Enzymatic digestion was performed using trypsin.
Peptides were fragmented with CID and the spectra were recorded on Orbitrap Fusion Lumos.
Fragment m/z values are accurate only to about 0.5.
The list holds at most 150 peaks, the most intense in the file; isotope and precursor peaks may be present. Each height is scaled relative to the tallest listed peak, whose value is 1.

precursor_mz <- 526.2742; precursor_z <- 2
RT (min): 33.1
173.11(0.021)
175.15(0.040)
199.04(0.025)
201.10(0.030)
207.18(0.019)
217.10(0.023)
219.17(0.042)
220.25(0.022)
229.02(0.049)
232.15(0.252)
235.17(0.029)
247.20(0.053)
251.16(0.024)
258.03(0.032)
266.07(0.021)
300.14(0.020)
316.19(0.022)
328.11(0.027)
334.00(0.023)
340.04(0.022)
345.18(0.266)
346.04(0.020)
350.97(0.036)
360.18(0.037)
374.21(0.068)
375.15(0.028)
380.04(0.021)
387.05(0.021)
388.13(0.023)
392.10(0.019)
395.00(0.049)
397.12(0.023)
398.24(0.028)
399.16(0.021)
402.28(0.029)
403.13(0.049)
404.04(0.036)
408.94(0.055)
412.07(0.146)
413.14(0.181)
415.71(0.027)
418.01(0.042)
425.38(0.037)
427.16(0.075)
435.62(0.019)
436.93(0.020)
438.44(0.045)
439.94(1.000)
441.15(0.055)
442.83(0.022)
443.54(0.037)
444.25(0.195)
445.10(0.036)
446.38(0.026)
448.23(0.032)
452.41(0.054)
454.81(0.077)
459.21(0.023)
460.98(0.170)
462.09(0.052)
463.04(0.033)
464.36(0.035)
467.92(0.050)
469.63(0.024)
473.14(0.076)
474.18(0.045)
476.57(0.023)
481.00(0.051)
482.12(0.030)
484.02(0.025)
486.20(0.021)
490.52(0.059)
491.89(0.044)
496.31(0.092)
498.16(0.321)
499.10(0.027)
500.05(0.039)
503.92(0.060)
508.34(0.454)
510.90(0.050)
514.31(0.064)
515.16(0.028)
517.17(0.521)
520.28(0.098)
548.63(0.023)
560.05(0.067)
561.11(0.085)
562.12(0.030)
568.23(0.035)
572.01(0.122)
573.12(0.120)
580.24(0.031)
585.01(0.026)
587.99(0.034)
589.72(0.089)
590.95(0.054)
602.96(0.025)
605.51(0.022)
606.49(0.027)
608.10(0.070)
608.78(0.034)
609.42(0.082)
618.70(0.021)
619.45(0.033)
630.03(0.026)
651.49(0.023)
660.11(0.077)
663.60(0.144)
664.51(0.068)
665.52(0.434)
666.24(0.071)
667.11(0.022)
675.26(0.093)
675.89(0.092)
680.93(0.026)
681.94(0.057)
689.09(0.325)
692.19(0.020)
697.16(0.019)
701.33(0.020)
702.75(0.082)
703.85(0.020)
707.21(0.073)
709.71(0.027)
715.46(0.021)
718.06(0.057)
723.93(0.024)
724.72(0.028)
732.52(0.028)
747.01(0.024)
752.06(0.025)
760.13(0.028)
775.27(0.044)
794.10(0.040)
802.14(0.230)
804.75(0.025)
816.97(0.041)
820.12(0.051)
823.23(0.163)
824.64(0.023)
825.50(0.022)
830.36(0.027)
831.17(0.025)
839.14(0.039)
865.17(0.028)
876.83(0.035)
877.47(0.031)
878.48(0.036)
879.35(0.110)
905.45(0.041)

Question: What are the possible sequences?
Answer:
1. EVYSEVLGR - 99%

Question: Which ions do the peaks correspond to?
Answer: precursor-18^2+ 517.17, y3 345.18, y2 232.15, y4 444.25, y1 175.15, y4 isotope 445.10, b8 877.47, a2 201.10, b3 392.10

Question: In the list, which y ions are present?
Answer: y1, y2, y3 and y4.